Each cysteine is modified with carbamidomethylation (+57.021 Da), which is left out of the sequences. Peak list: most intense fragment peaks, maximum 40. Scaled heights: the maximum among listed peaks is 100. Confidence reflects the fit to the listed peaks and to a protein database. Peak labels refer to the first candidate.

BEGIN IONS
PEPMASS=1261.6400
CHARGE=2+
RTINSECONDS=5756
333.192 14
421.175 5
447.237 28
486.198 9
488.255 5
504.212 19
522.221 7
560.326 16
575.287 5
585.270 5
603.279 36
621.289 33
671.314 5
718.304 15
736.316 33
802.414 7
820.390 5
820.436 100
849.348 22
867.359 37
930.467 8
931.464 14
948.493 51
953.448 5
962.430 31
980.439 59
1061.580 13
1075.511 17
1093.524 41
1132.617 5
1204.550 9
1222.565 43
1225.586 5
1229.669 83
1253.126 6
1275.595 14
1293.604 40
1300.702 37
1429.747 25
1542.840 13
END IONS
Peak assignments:
* 820.436 = y6+
* 1229.669 = y10+
* 980.439 = b8+
* 948.493 = y7+
* 1222.565 = b10+
* 1093.524 = b9+
* 1293.604 = b11+
* 867.359 = b7+
* 1300.702 = y11+
* 603.279 = b5-H2O+
* 621.289 = b5+
* 736.316 = b6+
* 962.430 = b8-H2O+
* 447.237 = y3+
* 1429.747 = y12+
* 849.348 = b7-H2O+
* 504.212 = b4-H2O+
* 1075.511 = b9-H2O+
* 560.326 = y4+
* 718.304 = b6-H2O+
* 931.464 = y7-NH3+
* 1275.595 = b11-H2O+
* 333.192 = y2+
* 1061.580 = y8+
* 1542.840 = y13+
* 1204.550 = b10-H2O+
* 522.221 = b4+
* 1253.126 = parent-NH3++
* 1132.617 = y9+
* 421.175 = b3+
Best match: EYQTVDMLLEAPAIQPYLNWK
Match probability: 99%
Alternative assignments: none in contention
PTMs: none; Molecular formula: C117H176N26O34S; Calculated mass: 2521.2563 Da; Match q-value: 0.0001; Neutral mass: 2521.265 Da; Order taken from the database: E1-Q3, P16-Y17, W20-K21

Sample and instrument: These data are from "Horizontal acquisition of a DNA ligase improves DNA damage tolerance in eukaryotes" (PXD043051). The biological material was derived from Adineta vaga. Experimental condition: material: whole animal soluble protein extract. Digest: trypsin. Source instrument: timsTOF Pro.